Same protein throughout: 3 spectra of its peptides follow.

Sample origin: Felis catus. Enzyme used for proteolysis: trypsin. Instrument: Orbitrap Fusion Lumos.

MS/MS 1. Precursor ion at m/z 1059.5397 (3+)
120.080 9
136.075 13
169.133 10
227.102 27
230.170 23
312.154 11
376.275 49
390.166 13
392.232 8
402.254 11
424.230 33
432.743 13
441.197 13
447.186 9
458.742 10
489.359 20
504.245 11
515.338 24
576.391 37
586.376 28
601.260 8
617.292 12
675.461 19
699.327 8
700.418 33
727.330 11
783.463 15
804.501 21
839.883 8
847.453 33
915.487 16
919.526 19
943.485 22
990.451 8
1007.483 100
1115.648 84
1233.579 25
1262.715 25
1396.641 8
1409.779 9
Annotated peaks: 376.275 y1+ +K(tmt), 489.359 y2+ +I, 576.391 y3+ +S, 675.461 y4+ +V, 804.501 y5+ +E, 919.526 y6+ +D, 1115.648 y8+ +PV, 1262.715 y9+ +F, 1409.779 y10+ +F, 402.254 b2+ +(tmt)-AT, 515.338 b3+ +I, 586.376 b4+ +A, 700.418 b5+ +N, 847.453 b6+ +M(ox), 1007.483 b7+ +C(cam), 1233.579 b9+ +PE, 1396.641 b10+ +Y, 943.485 b7-CH4SO+, 990.451 b7-NH3+, 227.102 PE internal, 312.154 PVD internal, 390.166 PEY internal, 441.197 PVDE internal, 447.186 PEYG internal, 120.080 imm F, 136.075 imm Y, 230.170 intact tag
Best hit: (tmt)-ATIANM(ox)C(cam)PEYGATAAFFPVDEVSIK(tmt)
Probability correct: 0.99

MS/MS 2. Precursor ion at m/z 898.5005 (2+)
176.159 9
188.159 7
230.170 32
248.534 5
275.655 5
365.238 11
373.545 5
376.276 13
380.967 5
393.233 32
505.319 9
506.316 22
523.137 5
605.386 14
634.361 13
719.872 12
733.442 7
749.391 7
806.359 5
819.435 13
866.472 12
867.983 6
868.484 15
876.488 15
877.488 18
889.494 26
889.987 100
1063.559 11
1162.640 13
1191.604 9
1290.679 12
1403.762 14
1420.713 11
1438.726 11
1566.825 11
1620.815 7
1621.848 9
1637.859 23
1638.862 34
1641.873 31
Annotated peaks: 376.276 y1+ +K(tmt), 505.319 y2+ +E, 634.361 y3+ +E, 749.391 y4+ +D, 1063.559 y7+ +TGR, 1191.604 y8+ +Q, 1290.679 y9+ +V, 1403.762 y10+ +L, 393.233 b1+ +(tmt)-Y, 506.316 b2+ +L, 605.386 b3+ +V, 733.442 b4+ +Q, 1162.640 b8+, 1420.713 b10+ +EE, 365.238 a1+, 889.494 parent-H2O++, 889.987 parent-NH3++, 230.170 intact tag
Best hit: (tmt)-YLVQTGRDEEK(tmt)
Probability correct: 0.99

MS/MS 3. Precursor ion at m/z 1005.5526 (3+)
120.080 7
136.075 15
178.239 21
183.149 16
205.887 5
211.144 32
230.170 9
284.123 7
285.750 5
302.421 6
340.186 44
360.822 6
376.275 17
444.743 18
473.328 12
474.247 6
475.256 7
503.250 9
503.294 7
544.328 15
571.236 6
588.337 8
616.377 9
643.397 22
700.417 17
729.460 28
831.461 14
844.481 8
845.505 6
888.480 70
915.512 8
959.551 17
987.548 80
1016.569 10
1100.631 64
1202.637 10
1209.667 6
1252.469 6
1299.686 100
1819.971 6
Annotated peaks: 503.294 y5+, 616.377 y6+ +L, 729.460 y7+ +I, 844.481 y8+ +D, 1016.569 y10+ +TA, 1202.637 y12+ +GE, 1299.686 y13+ +P, 544.328 b3+ +(tmt)-SNL, 643.397 b4+ +V, 700.417 b5+ +G, 831.461 b6+ +M, 888.480 b7+ +G, 987.548 b8+ +V, 1100.631 b9+ +I, 959.551 a8+, 183.149 IP-CO internal, 211.144 IP internal, 284.123 PGE internal, 340.186 PLE internal, 503.250 PLEY internal, 571.236 PGETAD internal, 136.075 imm Y, 230.170 intact tag
Best hit: (tmt)-SNLVGMGVIPLEYLPGETADILGLTGR
Probability correct: 0.99

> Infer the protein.
Iron-responsive element-binding protein 1 (ACO1, A0ABI7X6T6).

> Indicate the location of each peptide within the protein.
ATIANMCPEYGATAAFFPVDEVSIK (294-318), YLVQTGRDEEK (319-329), SNLVGMGVIPLEYLPGETADILGLTGR (839-865).

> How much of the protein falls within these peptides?
A total of 63 of 922 residues (7%).